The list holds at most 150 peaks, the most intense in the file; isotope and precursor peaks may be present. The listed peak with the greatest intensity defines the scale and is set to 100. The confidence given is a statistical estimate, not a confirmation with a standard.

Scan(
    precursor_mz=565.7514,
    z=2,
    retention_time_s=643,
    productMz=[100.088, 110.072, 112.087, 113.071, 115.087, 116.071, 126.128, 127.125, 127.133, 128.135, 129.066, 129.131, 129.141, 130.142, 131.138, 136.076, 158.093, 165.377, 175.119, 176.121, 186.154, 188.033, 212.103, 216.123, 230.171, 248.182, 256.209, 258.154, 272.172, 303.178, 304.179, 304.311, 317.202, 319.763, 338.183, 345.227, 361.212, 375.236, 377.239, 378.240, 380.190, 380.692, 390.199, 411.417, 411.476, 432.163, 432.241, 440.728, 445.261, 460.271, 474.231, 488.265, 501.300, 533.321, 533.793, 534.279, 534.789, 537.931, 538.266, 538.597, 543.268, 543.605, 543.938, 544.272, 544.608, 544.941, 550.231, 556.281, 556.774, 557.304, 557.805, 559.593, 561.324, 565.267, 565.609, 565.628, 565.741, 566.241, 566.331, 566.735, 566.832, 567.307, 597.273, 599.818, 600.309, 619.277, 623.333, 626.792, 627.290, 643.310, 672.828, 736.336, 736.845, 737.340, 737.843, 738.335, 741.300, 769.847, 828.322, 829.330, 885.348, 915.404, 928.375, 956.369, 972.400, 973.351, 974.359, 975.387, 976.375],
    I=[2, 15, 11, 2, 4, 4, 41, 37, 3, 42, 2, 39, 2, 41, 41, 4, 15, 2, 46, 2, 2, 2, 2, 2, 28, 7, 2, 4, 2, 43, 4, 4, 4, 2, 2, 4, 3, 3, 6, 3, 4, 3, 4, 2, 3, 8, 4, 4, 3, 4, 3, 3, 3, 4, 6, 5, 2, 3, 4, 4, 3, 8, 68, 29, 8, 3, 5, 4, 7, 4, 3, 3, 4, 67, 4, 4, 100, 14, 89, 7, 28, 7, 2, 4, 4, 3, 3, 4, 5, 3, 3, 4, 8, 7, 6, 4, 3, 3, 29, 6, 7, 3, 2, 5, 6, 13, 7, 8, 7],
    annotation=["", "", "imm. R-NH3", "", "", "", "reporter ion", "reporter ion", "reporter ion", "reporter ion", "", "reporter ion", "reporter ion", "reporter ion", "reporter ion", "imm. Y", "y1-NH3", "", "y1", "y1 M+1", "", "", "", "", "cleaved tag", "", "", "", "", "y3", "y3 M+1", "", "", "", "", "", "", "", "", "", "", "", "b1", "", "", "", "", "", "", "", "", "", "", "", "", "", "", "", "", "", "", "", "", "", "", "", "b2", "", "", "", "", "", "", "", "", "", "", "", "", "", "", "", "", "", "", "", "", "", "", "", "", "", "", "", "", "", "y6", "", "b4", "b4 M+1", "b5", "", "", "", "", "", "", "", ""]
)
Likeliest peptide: (+229.16)-C(+57.02)C(+57.02)YDGAR, probability 0.85
Modifications: a TMT 6/10/11-plex tag on the N-terminus, carbamidomethylation on C1 and carbamidomethylation on C2
Monoisotopic mass: 1129.4848 Da
Share of listed intensity explained: 38%
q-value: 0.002

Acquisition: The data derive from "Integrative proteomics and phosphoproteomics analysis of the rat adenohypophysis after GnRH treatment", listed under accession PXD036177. Taxon: Rattus norvegicus. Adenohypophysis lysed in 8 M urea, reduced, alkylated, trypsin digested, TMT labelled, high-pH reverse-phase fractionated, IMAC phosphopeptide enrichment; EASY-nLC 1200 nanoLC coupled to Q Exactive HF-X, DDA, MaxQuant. Cleaved with trypsin. Fragmentation | HCD.